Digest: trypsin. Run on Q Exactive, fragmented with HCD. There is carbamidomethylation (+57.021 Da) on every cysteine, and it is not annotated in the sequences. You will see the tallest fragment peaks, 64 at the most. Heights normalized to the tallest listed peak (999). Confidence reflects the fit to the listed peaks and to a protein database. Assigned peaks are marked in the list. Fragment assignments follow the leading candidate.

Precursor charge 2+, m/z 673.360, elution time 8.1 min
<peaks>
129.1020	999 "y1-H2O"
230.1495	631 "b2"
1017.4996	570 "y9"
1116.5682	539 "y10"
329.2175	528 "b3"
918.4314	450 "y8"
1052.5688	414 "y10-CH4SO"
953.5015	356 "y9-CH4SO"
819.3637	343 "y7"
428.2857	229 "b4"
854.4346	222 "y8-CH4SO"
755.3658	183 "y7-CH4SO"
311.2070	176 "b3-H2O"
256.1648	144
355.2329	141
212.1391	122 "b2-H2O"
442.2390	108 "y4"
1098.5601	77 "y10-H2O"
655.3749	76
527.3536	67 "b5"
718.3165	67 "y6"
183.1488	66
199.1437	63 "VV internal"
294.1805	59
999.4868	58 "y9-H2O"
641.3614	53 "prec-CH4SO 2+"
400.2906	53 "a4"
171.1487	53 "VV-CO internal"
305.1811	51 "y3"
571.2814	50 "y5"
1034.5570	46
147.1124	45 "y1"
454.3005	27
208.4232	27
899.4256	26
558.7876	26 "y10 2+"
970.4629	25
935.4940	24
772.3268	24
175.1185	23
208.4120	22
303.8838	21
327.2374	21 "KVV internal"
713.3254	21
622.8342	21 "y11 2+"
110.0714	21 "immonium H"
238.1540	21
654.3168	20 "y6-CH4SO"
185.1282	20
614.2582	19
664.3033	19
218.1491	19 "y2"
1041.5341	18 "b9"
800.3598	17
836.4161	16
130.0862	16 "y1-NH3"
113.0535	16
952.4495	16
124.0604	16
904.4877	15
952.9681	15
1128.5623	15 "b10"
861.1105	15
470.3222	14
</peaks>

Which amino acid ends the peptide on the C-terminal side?
K, lysine.

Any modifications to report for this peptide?
Yes, oxidation on M7.

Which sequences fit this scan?
TKVVVTM[Oxidation]EHSAK (confidence 99%)